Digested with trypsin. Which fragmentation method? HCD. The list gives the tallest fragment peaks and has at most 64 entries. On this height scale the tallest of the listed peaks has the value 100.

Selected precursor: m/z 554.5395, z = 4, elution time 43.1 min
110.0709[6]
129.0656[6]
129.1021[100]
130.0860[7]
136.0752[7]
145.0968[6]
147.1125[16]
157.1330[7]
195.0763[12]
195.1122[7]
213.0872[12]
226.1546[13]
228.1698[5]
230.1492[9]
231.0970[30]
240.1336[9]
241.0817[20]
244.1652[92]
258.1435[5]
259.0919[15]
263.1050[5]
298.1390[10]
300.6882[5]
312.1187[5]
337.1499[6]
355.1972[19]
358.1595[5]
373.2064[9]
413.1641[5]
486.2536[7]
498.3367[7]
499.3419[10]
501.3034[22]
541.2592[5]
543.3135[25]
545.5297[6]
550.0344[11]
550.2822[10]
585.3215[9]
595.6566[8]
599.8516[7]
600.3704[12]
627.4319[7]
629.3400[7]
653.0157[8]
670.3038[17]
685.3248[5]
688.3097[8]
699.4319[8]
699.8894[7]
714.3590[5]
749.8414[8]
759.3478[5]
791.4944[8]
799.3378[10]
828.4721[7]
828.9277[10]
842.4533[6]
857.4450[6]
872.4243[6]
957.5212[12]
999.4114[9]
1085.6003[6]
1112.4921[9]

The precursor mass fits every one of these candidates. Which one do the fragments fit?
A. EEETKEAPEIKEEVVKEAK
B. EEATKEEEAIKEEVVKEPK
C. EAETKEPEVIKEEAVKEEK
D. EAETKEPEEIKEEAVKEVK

B.

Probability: 0.99
Peak identities: y1 = 147.11, y2 = 244.17, y3 = 373.21, y4 = 501.30, y5 = 600.37, y5^2+ = 300.69, y6 = 699.43, y7 = 828.47, y8 = 957.52, y9 = 1085.60, y9^2+ = 543.31, y10^2+ = 599.85, y12^2+ = 699.89, y14^2+ = 828.93, y15^3+ = 595.66, y16^3+ = 629.34, y17^3+ = 653.02, b2 = 259.09, b6 = 688.31, y1-H2O = 129.10, y1-NH3 = 130.09, y2-H2O = 226.15, y3-H2O = 355.20, b2-H2O = 241.08, b3-H2O = 312.12, b4-H2O = 413.16, b5-H2O = 541.26, b6-H2O = 670.30, b7-H2O = 799.34, b9-H2O = 999.41, b10-H2O = 1112.49, b12-H2O^2+ = 685.32, b13-H2O^2+ = 749.84, a2 = 231.10, precursor-H2O^4+ = 550.03, precursor-NH3^4+ = 550.28, internal VK = 228.17, internal TK = 230.15, internal KE-H2O = 240.13, internal KE = 258.14, internal EEV = 358.16, internal KEEV = 486.25